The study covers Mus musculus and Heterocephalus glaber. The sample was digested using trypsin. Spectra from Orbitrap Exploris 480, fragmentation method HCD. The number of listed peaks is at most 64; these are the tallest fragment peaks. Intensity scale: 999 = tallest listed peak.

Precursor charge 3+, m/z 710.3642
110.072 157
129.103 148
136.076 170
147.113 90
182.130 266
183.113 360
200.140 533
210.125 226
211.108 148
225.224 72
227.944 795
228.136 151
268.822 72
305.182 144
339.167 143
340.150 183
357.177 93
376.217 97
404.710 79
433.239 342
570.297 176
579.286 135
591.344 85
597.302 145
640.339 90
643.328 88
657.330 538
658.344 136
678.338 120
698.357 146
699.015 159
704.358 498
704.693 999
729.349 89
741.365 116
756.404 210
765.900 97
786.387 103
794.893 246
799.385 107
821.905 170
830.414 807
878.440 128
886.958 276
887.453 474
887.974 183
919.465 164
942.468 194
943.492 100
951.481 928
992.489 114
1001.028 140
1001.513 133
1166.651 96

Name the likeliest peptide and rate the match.
QVEIAQREGAQYVSHGATGK (prob. 99%)

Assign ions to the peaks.
precursor-17^3 704.693, y18^2 951.481, y16^2 830.414, y7 657.330, a2 200.140, precursor-18^3 704.358, y17^2 isotope 887.453, y5 433.239, y17^2 886.958, y15^2 794.893, b2-18 210.125, y8 756.404, y18-18^2 942.468, b3-17 340.150, y6 570.297, y16-17^2 821.905, immonium Y 136.076, y9 919.465, immonium H 110.072, b2 228.136, b2-17 211.108, y1-18 129.103, b11-17^2 597.302, y3 305.182, b3-18 339.167, y19^2 1001.028, y12-18^2 579.286, y17-17^2 878.440, b12-18^2 678.338, y19-17^2 992.489, y15-17^2 786.387, y4 376.217, b3 357.177, y1 147.113

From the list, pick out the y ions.
y1, y3, y4, y5, y6, y7, y8, y9, y15, y16, y17, y18 and y19.